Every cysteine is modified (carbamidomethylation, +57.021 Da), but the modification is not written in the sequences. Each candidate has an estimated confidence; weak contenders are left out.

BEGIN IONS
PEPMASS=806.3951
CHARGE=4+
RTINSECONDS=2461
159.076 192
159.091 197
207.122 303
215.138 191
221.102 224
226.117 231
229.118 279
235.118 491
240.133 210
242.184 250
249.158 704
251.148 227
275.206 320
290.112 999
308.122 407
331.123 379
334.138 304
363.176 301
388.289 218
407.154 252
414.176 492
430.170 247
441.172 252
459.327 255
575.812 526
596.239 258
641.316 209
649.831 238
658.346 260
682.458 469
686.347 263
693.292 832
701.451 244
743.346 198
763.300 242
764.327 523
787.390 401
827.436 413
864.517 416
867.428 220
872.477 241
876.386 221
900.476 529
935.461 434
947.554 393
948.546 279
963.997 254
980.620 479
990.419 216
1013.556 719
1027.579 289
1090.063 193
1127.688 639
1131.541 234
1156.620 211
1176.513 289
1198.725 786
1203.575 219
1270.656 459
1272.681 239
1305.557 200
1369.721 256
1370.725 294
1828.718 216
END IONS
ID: GSYIDAFYEHINWEKVNEYYIEALKK
Assignment confidence: highly likely, 90%
Modifications: none; Precursor mass error: -6.1 ppm; Explained intensity: 26%; Backbone bonds with an ion: 11 of 25; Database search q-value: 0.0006; Residues whose order the peaks leave open: G1-Y3, I4-I11, N12-K15, I21-E22
Fragment assignments: 275.206 y2, 388.289 y3, 459.327 y4, 701.451 y6, 864.517 y7, 1027.579 y8, 1156.620 y9, 1270.656 y10, 1369.721 y11, 963.997 y15 2+, 308.122 b3, 290.112 b3-H2O, 334.138 internal DAF, 407.154 internal NEY, 430.170 internal YEH, 159.091 imm. W, 1370.725 y11 13C

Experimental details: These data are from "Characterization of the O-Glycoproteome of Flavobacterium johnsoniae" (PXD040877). Source species: Flavobacterium johnsoniae UW101. Enzyme: trypsin. Spectrometer: Orbitrap Fusion Lumos.